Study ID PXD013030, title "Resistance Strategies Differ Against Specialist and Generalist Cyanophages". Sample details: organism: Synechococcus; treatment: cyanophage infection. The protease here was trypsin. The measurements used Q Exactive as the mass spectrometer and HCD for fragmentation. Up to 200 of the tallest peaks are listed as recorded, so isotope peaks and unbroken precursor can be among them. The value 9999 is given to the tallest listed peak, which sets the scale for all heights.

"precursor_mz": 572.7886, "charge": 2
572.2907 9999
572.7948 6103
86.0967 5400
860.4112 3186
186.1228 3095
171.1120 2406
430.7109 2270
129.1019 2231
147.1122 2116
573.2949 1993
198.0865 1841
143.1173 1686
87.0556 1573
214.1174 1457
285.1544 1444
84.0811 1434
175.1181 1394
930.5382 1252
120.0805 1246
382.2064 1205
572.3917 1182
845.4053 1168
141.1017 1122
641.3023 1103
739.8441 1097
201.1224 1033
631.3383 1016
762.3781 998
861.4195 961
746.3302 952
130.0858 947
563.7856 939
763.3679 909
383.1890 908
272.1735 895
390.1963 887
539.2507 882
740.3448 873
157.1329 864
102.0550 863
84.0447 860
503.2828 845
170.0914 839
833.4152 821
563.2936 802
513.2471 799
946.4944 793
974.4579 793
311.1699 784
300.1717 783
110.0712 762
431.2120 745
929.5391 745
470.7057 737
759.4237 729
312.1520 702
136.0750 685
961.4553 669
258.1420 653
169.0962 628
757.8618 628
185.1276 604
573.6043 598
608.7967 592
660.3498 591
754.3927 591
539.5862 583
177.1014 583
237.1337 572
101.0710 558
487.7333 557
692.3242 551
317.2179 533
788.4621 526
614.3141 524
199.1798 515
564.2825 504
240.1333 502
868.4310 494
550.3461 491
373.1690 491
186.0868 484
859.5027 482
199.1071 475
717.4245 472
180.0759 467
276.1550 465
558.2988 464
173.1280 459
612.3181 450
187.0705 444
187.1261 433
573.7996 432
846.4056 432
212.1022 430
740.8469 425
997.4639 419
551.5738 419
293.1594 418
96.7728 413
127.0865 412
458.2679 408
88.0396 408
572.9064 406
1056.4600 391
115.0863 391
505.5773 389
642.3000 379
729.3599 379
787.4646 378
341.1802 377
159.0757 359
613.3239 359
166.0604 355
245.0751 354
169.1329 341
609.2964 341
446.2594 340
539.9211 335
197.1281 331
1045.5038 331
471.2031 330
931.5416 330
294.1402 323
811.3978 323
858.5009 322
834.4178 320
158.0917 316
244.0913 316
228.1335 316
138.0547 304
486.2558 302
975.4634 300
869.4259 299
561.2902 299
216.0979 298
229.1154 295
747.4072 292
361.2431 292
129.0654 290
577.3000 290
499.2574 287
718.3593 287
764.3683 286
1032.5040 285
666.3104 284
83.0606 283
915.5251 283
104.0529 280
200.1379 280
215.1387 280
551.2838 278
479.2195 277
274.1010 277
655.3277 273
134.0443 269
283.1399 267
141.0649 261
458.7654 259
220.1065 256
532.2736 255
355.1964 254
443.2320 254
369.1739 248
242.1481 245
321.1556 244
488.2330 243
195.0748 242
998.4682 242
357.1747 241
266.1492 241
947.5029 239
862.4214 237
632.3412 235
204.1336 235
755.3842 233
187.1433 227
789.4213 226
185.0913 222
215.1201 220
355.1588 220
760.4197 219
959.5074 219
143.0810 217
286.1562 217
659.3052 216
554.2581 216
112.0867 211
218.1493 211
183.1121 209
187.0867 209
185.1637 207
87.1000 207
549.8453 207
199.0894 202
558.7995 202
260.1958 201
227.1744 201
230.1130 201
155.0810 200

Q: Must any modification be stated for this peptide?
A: Modified: yes (cyclisation to pyroglutamate on the N-terminus).

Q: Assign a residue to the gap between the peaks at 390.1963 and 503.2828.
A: Peak-to-peak difference 113.0865; matches leucine or isoleucine (L/I), residue mass 113.0841.

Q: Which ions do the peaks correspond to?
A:
a1: 84.04
immonium K-NH3: 84.08
immonium L/I: 86.10
immonium N: 87.06
immonium L/I 13C: 87.10
immonium Q: 101.07
immonium E: 102.06
immonium M: 104.05
y1-H2O: 129.10
y1-NH3: 130.09
y1: 147.11
y2-H2O: 258.14
y2: 276.16
b3-H2O: 294.14
b3: 312.15
a4: 355.20
int LNE: 357.17
y3-NH3: 373.17
b4: 383.19
y3: 390.20
y4-NH3: 486.26
y4: 503.28
precursor-H2O^2: 563.79
precursor-H2O^2 13C: 564.28
y5-NH3: 614.31
y5: 631.34
y5 13C: 632.34
y6: 762.38
y7: 833.42
y7 13C: 834.42
y8: 946.49
y8 13C: 947.50

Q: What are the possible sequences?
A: [Gln->pyro-Glu]-QSLAMQLNEK, 0.99

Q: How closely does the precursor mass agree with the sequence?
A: Using the theoretical m/z of 572.7870, one obtains an error of +2.8 ppm.

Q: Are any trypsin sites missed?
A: Missed cleavages: none.

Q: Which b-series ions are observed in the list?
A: b3 and b4.